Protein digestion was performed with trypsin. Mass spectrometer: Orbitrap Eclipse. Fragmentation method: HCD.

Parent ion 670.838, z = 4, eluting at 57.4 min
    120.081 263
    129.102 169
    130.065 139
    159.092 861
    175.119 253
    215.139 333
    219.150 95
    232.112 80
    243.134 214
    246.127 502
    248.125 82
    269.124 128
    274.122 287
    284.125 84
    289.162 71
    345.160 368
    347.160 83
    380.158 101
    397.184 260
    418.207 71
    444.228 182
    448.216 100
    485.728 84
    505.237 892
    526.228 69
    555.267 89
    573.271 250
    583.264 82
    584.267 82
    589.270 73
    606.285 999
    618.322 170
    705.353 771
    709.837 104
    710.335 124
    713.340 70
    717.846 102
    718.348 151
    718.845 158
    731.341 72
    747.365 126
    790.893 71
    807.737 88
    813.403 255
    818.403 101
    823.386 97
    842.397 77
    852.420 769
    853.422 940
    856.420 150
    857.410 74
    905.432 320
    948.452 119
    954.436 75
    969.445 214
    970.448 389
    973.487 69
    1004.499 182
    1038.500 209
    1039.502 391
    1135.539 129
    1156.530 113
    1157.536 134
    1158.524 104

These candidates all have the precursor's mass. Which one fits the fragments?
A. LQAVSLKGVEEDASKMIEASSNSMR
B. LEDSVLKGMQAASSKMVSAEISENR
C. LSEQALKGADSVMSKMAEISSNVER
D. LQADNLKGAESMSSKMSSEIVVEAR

B, i.e. LEDSVLKGMQAASSKMVSAEISENR. Matches among the b and y ions: 2 for A, 14 for B, 5 for C and 2 for D.

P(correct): 99%
Matched peaks: 175.119 is y1; 215.139 is a2; 243.134 is b2; 289.162 is y2; 418.207 is y3; 505.237 is y4; 618.322 is y5; 747.365 is y6; 813.403 is y23+++; 818.403 is y7; 856.420 is y24+++; 905.432 is y8; 948.452 is y18++; 1004.499 is y9; 1135.539 is y10
Further peaks fit a co-eluting peptide: C[Carbamidomethyl]IAVEPGNQWFVTGSADR/3 at m/z 669.65, with 274.122 is b2; 345.160 is b3; 444.228 is b4; 448.216 is y4; 573.271 is b5; 606.285 is y6; 705.353 is y7; 852.420 is y8; 969.445 is b9; 1038.500 is y9